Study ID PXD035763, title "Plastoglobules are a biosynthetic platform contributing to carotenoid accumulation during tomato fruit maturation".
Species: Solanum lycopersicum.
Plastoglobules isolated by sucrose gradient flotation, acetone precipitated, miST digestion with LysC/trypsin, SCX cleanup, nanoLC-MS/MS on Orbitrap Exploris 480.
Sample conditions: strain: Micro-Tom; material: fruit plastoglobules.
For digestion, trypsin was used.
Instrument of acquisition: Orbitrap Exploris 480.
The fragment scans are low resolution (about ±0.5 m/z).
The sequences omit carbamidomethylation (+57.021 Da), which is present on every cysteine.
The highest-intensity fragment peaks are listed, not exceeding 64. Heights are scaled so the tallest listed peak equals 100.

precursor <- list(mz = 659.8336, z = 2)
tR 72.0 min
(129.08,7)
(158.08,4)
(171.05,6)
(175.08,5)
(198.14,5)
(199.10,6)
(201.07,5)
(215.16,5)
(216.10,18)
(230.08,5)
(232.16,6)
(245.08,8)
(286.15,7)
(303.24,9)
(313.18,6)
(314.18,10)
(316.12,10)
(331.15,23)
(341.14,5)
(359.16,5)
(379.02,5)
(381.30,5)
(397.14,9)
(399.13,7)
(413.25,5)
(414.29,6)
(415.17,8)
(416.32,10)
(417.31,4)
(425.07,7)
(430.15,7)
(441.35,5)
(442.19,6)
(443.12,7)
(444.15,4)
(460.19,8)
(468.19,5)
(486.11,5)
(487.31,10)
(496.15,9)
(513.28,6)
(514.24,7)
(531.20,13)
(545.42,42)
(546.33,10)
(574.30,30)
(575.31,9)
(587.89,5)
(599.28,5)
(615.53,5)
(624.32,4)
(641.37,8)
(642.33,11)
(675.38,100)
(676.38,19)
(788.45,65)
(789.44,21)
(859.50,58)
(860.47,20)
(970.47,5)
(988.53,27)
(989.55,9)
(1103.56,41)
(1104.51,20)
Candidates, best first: {"TNDEAITSALAGR": "99%"}
Modifications: none
Molecular formula: C53H91N17O22
Monoisotopic mass: 1317.6525 Da
Matched intensity: 72%
Cleavages seen: 11 of 12
Measured neutral mass: 1317.653 Da
Order taken from the database: T1-N2
Assignments: 158.08 y1-NH3; 175.08 y1; 198.14 b2-H2O; 199.10 b2-NH3; 215.16 y2-NH3; 216.10 b2; 232.16 y2; 286.15 y3-NH3; 303.24 y3; 313.18 b3-H2O; 314.18 b3-NH3; 331.15 b3; 416.32 y4; 417.31 y4 13C; 442.19 b4-H2O; 443.12 b4-NH3; 460.19 b4; 487.31 y5; 513.28 b5-H2O; 514.24 b5-NH3; 531.20 b5; 574.30 y6; 575.31 y6 13C; 675.38 y7; 676.38 y7 13C; 788.45 y8; 789.44 y8 13C; 859.50 y9; 860.47 y9 13C; 970.47 y10-H2O; 988.53 y10; 989.55 y10 13C; 1103.56 y11; 1104.51 y11 13C